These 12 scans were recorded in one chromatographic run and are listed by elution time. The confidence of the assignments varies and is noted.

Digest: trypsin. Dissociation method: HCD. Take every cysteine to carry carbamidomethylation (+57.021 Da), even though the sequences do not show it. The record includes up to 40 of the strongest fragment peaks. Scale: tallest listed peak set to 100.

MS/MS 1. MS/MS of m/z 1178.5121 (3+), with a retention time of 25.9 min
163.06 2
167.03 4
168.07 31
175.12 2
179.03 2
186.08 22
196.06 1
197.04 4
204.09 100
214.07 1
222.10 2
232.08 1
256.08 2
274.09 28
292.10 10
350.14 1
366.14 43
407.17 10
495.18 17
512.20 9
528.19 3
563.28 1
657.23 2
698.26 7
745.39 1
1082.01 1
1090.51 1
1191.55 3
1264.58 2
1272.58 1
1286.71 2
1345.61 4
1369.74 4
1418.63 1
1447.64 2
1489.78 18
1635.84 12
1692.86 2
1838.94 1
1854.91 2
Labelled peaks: none made
Best hit: unidentified

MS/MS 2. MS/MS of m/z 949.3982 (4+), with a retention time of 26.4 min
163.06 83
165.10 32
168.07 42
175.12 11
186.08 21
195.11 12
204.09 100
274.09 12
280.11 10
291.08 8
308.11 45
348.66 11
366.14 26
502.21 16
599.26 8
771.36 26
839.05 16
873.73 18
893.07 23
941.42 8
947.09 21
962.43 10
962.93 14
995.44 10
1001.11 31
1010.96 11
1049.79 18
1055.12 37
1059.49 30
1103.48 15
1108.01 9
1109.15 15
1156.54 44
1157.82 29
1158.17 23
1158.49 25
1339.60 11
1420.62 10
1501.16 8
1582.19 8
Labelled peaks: {"y1": 175.12, "b2": 308.11, "b4": 502.21, "b5": 599.26, "a2": 280.11, "ox HexNAc-2H2O": 168.07, "ox HexNAc-H2O": 186.08, "ox HexNAc": 204.09, "ox HexHexNAc": 366.14, "Y1^3+": 873.73, "Y2^3+": 941.42, "Y3^3+": 995.44, "Y5^3+": 1103.48}
Best hit: FCPPPPPPYQNQSTCAVYHR, glycosylated (about 1378 Da of glycan, composition uncertain) (high, 90%)

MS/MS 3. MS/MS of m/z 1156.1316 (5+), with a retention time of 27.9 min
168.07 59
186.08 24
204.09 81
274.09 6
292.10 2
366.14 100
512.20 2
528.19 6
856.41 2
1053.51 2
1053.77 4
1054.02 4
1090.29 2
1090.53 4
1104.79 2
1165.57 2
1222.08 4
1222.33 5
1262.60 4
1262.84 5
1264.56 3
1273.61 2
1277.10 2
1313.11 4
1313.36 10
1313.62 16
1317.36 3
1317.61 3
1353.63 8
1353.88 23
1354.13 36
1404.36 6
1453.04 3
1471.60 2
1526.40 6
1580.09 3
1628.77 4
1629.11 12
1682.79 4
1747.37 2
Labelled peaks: none made
Best hit: no peptide assigned

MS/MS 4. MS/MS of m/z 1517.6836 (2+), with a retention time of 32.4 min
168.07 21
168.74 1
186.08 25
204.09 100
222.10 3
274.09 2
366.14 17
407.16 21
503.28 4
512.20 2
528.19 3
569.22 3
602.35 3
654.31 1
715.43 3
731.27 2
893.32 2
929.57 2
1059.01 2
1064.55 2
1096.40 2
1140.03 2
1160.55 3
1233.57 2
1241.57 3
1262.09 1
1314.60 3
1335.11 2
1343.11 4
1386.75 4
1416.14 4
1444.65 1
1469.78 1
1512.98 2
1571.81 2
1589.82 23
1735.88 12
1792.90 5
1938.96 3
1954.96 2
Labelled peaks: {"y4": 503.28, "y5": 602.35, "y6": 715.43, "y8": 929.57, "b6-H2O": 654.31, "ox HexNAc-2H2O": 168.07, "ox HexNAc-H2O": 186.08, "ox HexNAc": 204.09, "ox HexHexNAc": 366.14, "ox HexHexNAcFuc": 512.20, "ox Hex2HexNAc": 528.19, "Y4^2+": 1059.01, "Y5^2+": 1140.03, "Y0": 1386.75, "Y1": 1589.82, "Y1+Fuc": 1735.88, "Y2": 1792.90, "Y2+Fuc": 1938.96, "Y3": 1954.96}
Best hit: EVN[Glycan:HexNAc5Hex3Fuc1]DTLLVNELK (high, 90%)

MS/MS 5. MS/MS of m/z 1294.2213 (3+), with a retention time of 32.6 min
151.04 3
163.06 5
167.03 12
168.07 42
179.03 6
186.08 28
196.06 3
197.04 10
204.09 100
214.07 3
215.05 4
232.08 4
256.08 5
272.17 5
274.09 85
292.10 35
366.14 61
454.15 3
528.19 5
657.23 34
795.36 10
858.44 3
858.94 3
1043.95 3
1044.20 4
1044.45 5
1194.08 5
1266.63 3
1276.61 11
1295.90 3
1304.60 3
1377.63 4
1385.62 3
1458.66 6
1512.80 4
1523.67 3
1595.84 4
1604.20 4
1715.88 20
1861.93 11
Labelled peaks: none made
Best hit: unknown

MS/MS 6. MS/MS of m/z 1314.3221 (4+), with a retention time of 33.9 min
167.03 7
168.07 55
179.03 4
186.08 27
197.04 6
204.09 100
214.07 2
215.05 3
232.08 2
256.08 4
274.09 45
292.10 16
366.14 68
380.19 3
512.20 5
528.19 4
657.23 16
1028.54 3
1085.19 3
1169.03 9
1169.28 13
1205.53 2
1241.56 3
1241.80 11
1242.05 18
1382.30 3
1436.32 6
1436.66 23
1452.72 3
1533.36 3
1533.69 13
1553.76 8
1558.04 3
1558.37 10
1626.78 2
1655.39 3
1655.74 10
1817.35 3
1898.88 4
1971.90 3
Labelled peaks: none made
Best hit: none found

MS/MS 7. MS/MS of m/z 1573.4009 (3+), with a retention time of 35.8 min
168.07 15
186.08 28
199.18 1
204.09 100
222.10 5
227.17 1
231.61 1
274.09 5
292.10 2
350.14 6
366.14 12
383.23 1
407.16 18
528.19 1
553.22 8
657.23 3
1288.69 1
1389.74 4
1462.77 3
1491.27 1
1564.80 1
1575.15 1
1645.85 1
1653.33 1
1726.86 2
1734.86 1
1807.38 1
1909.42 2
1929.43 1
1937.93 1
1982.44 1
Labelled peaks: none made
Best hit: no reliable match

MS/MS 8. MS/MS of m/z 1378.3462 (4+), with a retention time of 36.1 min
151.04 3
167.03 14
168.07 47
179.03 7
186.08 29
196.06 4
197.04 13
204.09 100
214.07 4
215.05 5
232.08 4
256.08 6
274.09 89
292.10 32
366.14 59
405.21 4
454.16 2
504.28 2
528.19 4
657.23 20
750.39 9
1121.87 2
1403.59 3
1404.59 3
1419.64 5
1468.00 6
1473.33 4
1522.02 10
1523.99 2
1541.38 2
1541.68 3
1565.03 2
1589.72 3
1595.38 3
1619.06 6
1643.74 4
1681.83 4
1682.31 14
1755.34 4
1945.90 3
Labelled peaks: none made
Best hit: not identified

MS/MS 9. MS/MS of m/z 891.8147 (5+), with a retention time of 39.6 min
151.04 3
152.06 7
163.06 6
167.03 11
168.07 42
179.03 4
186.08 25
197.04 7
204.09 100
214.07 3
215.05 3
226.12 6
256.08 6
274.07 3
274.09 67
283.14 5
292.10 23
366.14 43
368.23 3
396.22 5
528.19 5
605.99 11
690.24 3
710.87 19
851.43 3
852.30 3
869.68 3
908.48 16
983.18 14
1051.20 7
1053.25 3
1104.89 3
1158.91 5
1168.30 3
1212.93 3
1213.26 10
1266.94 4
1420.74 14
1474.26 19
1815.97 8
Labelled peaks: none made
Best hit: no confident match

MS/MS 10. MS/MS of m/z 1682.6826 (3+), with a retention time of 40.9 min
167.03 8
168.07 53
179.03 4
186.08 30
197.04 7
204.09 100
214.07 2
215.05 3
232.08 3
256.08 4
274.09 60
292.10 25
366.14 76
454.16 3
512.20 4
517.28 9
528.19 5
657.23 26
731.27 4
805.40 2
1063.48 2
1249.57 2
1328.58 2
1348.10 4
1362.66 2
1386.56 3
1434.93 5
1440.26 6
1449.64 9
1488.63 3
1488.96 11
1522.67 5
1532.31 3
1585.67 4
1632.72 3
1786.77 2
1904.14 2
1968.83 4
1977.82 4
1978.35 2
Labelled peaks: {"y4": 517.28, "y6": 805.40, "y8": 1063.48, "y9": 1249.57, "y10": 1362.66, "b14": 1632.72, "ox HexNAc-2H2O": 168.07, "ox HexNAc-H2O": 186.08, "ox HexNAc": 204.09, "ox NeuAc-H2O": 274.09, "ox NeuAc": 292.10, "ox HexHexNAc": 366.14, "ox HexHexNAcFuc": 512.20, "ox Hex2HexNAc": 528.19, "ox HexHexNAcNeuAc": 657.23, "Y0^2+": 1348.10, "Y1^2+": 1449.64, "Y1+Fuc^2+": 1522.67}
Best hit: ELPGVCN[Glycan:HexNAc4Hex5Fuc1NeuAc2]ETMMALWEECKPCLK (high, 90%)

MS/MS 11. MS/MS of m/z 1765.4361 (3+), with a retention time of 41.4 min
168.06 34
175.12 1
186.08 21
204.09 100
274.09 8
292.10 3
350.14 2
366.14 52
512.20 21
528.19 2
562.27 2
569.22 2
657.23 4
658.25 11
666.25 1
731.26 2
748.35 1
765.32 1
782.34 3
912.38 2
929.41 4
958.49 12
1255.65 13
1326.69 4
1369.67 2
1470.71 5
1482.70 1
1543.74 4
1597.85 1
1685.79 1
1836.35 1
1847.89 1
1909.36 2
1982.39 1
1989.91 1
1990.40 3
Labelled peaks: none made
Best hit: unknown

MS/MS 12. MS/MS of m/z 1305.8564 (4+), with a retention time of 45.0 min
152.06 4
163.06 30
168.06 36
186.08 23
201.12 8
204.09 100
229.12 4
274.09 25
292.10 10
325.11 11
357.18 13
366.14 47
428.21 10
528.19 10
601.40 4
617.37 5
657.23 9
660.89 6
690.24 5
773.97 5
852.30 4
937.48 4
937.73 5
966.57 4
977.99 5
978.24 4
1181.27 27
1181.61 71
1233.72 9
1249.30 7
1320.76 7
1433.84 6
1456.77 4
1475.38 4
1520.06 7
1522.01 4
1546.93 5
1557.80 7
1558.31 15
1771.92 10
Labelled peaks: none made
Best hit: no peptide assigned